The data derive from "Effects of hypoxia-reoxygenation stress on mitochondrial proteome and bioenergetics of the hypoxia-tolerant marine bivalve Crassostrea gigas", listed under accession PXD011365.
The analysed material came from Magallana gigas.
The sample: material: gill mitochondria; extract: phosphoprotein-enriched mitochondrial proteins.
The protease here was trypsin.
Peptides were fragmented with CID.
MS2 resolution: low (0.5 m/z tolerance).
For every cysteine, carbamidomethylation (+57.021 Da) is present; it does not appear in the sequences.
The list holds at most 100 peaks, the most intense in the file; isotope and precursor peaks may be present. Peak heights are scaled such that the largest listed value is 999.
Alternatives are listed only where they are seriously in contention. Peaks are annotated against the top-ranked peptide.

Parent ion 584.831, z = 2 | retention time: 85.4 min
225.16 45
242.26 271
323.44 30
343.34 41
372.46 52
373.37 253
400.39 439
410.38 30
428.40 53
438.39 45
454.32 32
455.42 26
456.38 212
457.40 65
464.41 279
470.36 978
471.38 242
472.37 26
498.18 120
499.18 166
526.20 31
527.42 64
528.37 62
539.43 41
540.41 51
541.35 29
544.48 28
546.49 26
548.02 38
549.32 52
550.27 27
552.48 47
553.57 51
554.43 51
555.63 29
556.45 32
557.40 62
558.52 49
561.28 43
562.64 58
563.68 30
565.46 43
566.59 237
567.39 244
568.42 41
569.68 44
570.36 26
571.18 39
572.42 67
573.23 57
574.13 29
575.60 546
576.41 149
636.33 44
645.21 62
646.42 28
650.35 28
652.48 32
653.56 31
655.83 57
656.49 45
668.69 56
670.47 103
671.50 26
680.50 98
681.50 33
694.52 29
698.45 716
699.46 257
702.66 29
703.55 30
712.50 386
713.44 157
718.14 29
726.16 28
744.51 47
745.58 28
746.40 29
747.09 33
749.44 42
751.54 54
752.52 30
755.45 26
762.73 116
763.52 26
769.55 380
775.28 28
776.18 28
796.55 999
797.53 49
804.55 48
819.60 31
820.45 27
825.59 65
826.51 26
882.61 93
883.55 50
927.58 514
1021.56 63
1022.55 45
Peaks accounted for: b2-NH3 = 225.16; b2 = 242.26; b3 = 373.37; y3 = 400.39; y8(2+) = 464.41; b4 = 470.36; b4 iso1 = 471.38; b5-H2O = 539.43; b5-NH3 = 540.41; b5 = 557.40; prec-H2O(2+) = 575.60; b6-H2O = 652.48; b6 = 670.47; b6 iso1 = 671.50; b7-H2O = 751.54; b7 = 769.55; y7 = 796.55; y7 iso1 = 797.53; y8 = 927.58
Interpretation: IQMPSLVPQR
Certainty: 99%
Close rivals: none in contention
Mods: none
Formula: C51H89N15O14S
Explained intensity: 49%
Cleavages seen: 6 of 9
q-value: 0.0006
Measured neutral mass: 1167.647 Da